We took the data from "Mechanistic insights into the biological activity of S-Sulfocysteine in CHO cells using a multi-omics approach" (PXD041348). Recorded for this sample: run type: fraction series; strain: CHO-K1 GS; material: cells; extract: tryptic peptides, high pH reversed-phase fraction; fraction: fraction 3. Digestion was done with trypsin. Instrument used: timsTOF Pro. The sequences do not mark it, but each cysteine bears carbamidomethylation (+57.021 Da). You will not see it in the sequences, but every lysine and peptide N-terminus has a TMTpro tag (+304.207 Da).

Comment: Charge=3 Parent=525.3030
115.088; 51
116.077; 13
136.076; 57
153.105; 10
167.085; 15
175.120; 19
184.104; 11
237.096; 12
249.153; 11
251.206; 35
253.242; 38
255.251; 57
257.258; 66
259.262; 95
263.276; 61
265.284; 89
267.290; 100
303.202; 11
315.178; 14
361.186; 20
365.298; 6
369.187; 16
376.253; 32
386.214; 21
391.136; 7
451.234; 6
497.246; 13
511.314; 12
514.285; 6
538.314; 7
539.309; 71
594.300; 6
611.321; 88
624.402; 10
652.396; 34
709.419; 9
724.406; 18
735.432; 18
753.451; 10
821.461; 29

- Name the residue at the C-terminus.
  Arginine, symbol R.

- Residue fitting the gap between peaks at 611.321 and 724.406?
  Observed difference: 113.085. Matching residue: leucine or isoleucine (L/I). Residue mass: 113.084.

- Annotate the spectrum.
  175.120 is y1 +R | 386.214 is y3 +PN | 611.321 is y5 +PQ | 724.406 is y6 +L | 821.461 is y7 +P | 376.253 is b1 +A | 539.309 is b2 +Y | 652.396 is b3 +L | 753.451 is b4 +T | 369.187 is y3-NH3 | 497.246 is y4-NH3 | 594.300 is y5-NH3 | 735.432 is b4-H2O | 511.314 is a2 | 624.402 is a3 | 136.076 is Imm-Y

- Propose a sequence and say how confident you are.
  AYLTPLPQPNR 0.99